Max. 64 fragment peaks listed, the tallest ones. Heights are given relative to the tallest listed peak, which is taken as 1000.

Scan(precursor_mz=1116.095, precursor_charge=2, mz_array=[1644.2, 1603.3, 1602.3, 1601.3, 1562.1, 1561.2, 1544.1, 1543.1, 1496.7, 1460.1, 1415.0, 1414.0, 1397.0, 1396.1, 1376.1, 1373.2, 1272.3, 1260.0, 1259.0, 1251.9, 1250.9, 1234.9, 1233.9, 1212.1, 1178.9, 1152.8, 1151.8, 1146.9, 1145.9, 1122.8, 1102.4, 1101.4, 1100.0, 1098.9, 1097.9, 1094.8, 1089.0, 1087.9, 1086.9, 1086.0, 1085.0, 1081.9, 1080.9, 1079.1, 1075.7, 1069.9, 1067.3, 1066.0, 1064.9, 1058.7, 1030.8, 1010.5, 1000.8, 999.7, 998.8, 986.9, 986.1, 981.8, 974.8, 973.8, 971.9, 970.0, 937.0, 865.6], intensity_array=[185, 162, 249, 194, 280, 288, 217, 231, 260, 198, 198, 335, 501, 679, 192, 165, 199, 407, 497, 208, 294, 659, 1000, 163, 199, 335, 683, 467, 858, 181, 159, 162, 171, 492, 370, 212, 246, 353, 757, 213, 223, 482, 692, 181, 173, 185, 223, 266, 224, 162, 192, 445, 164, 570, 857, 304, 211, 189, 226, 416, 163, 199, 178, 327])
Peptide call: VIFIDTFHLFPETYTFLK - 0.99
Modifications: none | Elemental formula: C112H159N21O27 | Share of listed intensity explained: 49% | Backbone bonds with an ion: 10 of 17 | Precursor neutral mass: 2230.175 Da
Fragment annotation: {"y8": 998.8, "y9": 1145.9, "y10": 1259.0, "y11": 1396.1, "y12": 1543.1, "y13": 1644.2, "y15++": 937.0, "b8": 973.8, "b9": 1086.9, "b10": 1233.9, "b12": 1460.1, "b13": 1561.2, "b16++": 986.9, "b8 13C": 974.8, "y8 13C": 999.7, "b9 13C": 1087.9, "y9 13C": 1146.9, "b10 13C": 1234.9, "y10 13C": 1260.0, "y11 13C": 1397.0, "y12 13C": 1544.1, "b13 13C": 1562.1}

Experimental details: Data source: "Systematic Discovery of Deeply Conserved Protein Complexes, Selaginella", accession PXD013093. Species: Selaginella moellendorffii. Co-fractionation mass spectrometry of a native protein extract from the spike moss Selaginella moellendorffii to discover conserved protein complexes. One extract from green tissue was separated by size exclusion chromatography and by a triple-column ion exchange series, and each fraction was analysed by LC-MS/MS. Sample details: run type: fraction series; material: green tissue; extract: native protein extract, size exclusion chromatography; fraction: SEC fraction 23. Cleavage enzyme: trypsin. The instrument in this experiment was Orbitrap Fusion Lumos. Fragment m/z values are accurate only to about 0.5.